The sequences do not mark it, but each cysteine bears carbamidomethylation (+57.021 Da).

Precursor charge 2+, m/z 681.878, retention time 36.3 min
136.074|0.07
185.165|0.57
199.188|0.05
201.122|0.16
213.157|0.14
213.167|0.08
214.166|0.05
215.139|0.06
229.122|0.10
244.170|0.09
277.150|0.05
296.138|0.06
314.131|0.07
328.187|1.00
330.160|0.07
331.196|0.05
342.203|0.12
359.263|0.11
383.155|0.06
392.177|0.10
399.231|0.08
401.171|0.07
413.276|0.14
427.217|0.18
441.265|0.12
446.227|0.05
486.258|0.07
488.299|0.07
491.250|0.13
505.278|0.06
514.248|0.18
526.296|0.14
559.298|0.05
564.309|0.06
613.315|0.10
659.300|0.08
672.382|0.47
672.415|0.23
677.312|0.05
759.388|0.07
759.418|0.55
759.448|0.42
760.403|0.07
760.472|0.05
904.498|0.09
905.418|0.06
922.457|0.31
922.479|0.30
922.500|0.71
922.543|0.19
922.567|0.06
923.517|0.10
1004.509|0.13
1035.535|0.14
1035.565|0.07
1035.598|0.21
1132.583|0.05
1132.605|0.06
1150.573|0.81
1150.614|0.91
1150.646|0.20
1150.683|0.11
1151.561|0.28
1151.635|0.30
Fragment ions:
imm(Y)	136.074
a2	185.165
b2	213.157
internal PSE	314.131
b3	328.187
y3	359.263
internal DLY	392.177
internal PSEI	427.217
b4	441.265
y4	488.299
y6	672.382
y7	759.418
y8	922.479
b9	1004.509
y9	1035.565
y10-H2O	1132.583
y10	1150.614
Candidates:
  VIDLYSPSEIVK (firm)
Monoisotopic mass: 1361.7442 Da; Neutral mass: 1361.741 Da

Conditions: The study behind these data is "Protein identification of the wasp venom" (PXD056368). Venom sacs from female wasps homogenised in ammonium bicarbonate, acetone-precipitated, reduced and alkylated, separated by SDS-PAGE, in-gel trypsin digestion; nanoLC (Eksigent ultra2D) on a TripleTOF 5600 with Nanospray III source. Recorded for this sample: organism: Vespa mandarinia; material: venom sac (female wasp); extract: acetone-precipitated protein, SDS-PAGE in-gel tryptic digest. Protease for the digest: trypsin. MS/MS acquired on TripleTOF 5600+.